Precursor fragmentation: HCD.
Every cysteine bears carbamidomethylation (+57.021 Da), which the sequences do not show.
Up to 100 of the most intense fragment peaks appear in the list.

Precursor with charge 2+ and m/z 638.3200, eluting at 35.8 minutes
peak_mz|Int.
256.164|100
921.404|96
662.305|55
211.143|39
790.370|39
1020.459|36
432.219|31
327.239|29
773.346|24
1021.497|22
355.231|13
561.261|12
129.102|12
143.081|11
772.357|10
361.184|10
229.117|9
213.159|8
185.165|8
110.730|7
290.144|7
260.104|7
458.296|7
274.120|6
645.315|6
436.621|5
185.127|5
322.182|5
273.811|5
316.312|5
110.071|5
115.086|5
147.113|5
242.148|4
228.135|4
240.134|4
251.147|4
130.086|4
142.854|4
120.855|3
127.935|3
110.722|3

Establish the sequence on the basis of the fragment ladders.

Neutral mass 1274.625 Da (precursor m/z 638.3200, 2+).

y series, reading in from the C-terminus, initial value water plus a proton (19.018):
y2 290.144: +271.126 = possibly D + R (order not shown)
y3 361.184: +71.040 = A
y4 432.219: +71.035 = A
y5 561.261: +129.042 = E
y6 662.305: +101.044 = T
y7 790.370: +128.065 = Q
y8 921.404: +131.034 = M
y9 1020.459: +99.055 = V
From: last y ion; to: whole peptide (MH+); difference: 255.17 = possibly R + V (order not shown)

b series (read from the N-terminus; start 1.007, a proton):
b2 143.081: +142.074 = a mass that would fit A + A
b3 256.164: +113.083 = L/I
b4 355.231: +99.067 = V

These singly charged ions give only part of the sequence: <142.074>LVMQTEAA<271.126>. Any L could be I.

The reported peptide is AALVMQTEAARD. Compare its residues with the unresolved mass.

AA accounts for the 142.074 gap (calc. 142.074).
RD accounts for the 271.126 gap (calc. 271.128).
Peptide mass: 1274.629 Da (calculated).

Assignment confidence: 0.99
Fragment matches:
115.086 → a2
143.081 → b2
185.127 → AL internal
185.165 → LV-CO internal
213.159 → LV internal
256.164 → b3
260.104 → MQ internal
290.144 → y2
327.239 → a4
355.231 → b4
361.184 → y3
432.219 → y4
561.261 → y5
662.305 → y6
772.357 → y7-H2O
773.346 → y7-NH3
790.370 → y7
921.404 → y8
1020.459 → y9